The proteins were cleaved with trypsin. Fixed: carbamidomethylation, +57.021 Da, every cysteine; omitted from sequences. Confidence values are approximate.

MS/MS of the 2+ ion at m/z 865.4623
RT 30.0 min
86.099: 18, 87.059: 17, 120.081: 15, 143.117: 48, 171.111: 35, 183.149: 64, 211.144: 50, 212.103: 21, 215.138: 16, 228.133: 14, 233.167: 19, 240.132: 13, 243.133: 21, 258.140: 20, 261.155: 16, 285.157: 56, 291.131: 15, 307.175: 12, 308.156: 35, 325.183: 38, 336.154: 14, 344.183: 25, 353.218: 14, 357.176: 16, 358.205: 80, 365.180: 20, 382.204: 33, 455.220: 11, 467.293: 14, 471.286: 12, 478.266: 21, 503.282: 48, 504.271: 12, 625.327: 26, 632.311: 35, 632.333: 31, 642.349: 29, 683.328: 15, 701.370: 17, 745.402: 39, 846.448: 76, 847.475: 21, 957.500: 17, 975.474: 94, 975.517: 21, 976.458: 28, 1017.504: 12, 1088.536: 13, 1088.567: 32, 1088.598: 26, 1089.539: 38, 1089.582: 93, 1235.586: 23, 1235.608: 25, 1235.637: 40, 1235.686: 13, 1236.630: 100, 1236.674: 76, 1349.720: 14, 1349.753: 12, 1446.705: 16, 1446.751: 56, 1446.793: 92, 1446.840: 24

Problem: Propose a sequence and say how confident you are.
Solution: GINPLFLETLENLEK [0.99]

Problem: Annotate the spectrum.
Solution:
imm. F 120.081
a2+ 143.117
b2+ 171.111
y2-H2O+ 258.140
b3+ 285.157
int. INP 325.183
int. LEN 357.176
b4-NH3+ 365.180
b4+ 382.204
b5-NH3+ 478.266
y4+ 503.282
b6-NH3+ 625.327
y5+ 632.333
b6+ 642.349
y6+ 745.402
y7+ 846.448
y8-H2O+ 957.500
y8+ 975.517
y9+ 1088.598
y10+ 1235.637

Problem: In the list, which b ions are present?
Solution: b2, b3, b4 and b6.

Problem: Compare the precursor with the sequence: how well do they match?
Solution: The calculated m/z equals 865.4722; accordingly, the error equals -11.4 ppm.